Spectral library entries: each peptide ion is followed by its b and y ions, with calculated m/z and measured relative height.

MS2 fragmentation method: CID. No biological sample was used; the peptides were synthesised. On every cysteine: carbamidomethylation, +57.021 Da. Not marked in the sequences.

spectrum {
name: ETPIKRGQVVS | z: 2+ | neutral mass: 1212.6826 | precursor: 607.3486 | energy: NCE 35
205.1183,1 (y2)
231.0975,2 (b2)
285.1683,2 (b5²⁺)
387.2350,1 (y7²⁺)
492.3035,100 (y9²⁺)
505.2931,4 (b9²⁺)
542.8273,45 (y10²⁺)
554.8273,21 (b10²⁺)
569.3293,5 (b5)
645.3679,8 (y6)
725.4304,2 (b6)
773.4628,8 (y7)
782.4519,1 (b7)
886.5469,2 (y8)
910.5105,2 (b8)
983.5997,11 (y9)
1009.5789,1 (b9)
}

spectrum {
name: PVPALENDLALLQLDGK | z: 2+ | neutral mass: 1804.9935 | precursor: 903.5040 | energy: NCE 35
432.2453,2 (y4)
543.3137,2 (y10²⁺)
560.3038,4 (y5)
673.3879,5 (y6)
786.4720,6 (y7)
805.4434,100 (y15²⁺)
836.4149,1 (b8)
854.9776,2 (y16²⁺)
857.5091,5 (y8)
970.5931,3 (y9)
1020.5360,2 (b10)
1085.6201,2 (y10)
1133.6201,2 (b11)
1199.6631,4 (y11)
1246.7042,2 (b12)
1328.7056,4 (y12)
1441.7897,2 (y13)
1609.8795,3 (y15)
}

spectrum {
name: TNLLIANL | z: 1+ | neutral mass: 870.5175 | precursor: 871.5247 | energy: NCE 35
317.1819,1 (y3)
329.1819,20 (b3)
430.2660,21 (y4)
442.2660,39 (b4)
543.3501,10 (y5)
555.3501,100 (b5)
626.3872,90 (b6)
656.4341,14 (y6)
740.4301,79 (b7)
770.4771,1 (y7)
}

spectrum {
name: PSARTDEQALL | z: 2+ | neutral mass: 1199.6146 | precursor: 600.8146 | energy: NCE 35
185.0921,1 (b2)
245.1860,5 (y2)
314.6561,1 (b6²⁺)
316.2231,1 (y3)
379.1774,3 (b7²⁺)
412.2303,7 (b4)
443.2067,16 (b8²⁺)
444.2816,2 (y4)
473.2536,28 (y8²⁺)
478.7253,100 (b9²⁺)
513.2780,2 (b5)
535.2673,65 (b10²⁺)
552.2882,1 (y10²⁺)
573.3243,3 (y5)
628.3049,6 (b6)
757.3475,4 (b7)
885.4061,7 (b8)
956.4432,21 (b9)
1069.5272,2 (b10)
}

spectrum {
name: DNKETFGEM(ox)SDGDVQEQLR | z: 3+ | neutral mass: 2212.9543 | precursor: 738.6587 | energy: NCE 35
244.1110,1 (b4²⁺)
288.2030,10 (y2)
337.1850,5 (y5²⁺)
358.1721,4 (b3)
386.7192,6 (y6²⁺)
416.2616,19 (y3)
444.2327,2 (y7²⁺)
461.2010,3 (b8²⁺)
472.7434,4 (y8²⁺)
487.2147,9 (b4)
530.2569,3 (y9²⁺)
534.7188,12 (b9²⁺)
545.3042,57 (y4)
573.7729,7 (y10²⁺)
578.2348,5 (b10²⁺)
588.2624,20 (b5)
635.7482,23 (b11²⁺)
647.2906,32 (y11²⁺)
664.2590,10 (b12²⁺)
673.3628,100 (y5)
711.8119,17 (y12²⁺)
721.7725,33 (b13²⁺)
771.3066,29 (b14²⁺)
772.4312,36 (y6)
792.3522,6 (b7)
813.8569,38 (y14²⁺)
835.3359,25 (b15²⁺)
864.3807,19 (y15²⁺)
887.4581,14 (y7)
899.8572,19 (b16²⁺)
921.3948,27 (b8)
928.9020,13 (y16²⁺)
944.4796,42 (y8)
963.8865,9 (b17²⁺)
992.9495,13 (y17²⁺)
1020.4286,30 (b18²⁺)
1059.5065,13 (y9)
1068.4303,10 (b9)
1146.5386,17 (y10)
1155.4623,2 (b10)
1270.4893,3 (b11)
1293.5740,2 (y11)
1327.5107,1 (b12)
1442.5376,5 (b13)
1541.6061,4 (b14)
}

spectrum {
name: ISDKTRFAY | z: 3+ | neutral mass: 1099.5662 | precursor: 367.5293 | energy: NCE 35
182.0812,3 (y1)
201.1234,2 (b2)
393.2189,2 (y6²⁺)
444.2453,1 (b4)
450.7323,11 (y7²⁺)
460.2534,5 (b8²⁺)
494.2484,100 (y8²⁺)
}

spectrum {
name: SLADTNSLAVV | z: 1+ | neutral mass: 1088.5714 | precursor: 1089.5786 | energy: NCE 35
488.3079,2 (y5)
602.3508,6 (y6)
689.3101,4 (b7)
703.3985,1 (y7)
802.3941,19 (b8)
818.4254,1 (y8)
873.4312,40 (b9)
889.4625,1 (y9)
972.4996,100 (b10)
}

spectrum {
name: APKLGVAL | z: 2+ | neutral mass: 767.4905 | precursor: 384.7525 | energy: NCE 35
132.1019,24 (y1)
169.0972,9 (b2)
203.1390,26 (y2)
283.6867,4 (b6²⁺)
297.1921,4 (b3)
302.2074,1 (y3)
319.2052,20 (b7²⁺)
349.2340,100 (y7²⁺)
359.2289,2 (y4)
410.2762,3 (b4)
467.2976,2 (b5)
472.3130,5 (y5)
566.3661,45 (b6)
600.4079,32 (y6)
637.4032,51 (b7)
697.4607,8 (y7)
}